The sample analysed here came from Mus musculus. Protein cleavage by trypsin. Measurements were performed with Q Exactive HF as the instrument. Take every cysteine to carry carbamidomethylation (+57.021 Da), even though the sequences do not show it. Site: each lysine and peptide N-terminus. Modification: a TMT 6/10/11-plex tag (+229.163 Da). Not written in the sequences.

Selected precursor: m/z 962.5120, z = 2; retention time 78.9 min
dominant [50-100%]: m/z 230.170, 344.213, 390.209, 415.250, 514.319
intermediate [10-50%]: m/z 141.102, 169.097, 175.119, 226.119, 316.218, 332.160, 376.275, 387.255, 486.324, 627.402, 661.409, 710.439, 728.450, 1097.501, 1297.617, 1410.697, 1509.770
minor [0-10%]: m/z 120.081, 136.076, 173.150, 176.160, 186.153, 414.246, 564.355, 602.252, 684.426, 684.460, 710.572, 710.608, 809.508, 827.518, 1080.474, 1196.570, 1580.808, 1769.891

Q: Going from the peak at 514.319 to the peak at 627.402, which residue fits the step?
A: The gap is 113.083, which matches leucine or isoleucine (L/I), residue mass 113.084.

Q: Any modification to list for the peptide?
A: Negative.

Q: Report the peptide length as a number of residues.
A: It has 15 residues.

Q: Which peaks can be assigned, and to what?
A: 175.119 y1; 390.209 y3; 1097.501 y9; 1196.570 y10; 1297.617 y11; 1410.697 y12; 1509.770 y13; 1580.808 y14; 344.213 b1; 415.250 b2; 514.319 b3; 627.402 b4; 728.450 b5; 827.518 b6; 602.252 y5-NH3; 1080.474 y9-NH3; 710.439 b5-H2O; 809.508 b6-H2O; 316.218 a1; 387.255 a2; 486.324 a3; 141.102 internal-PA-CO; 169.097 internal-PA; 332.160 internal-PAY; 120.081 imm(F); 136.076 imm(Y); 230.170 cleaved tag

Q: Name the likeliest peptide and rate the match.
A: NAVITVPAYFNDSQR
Estimated probability: 99%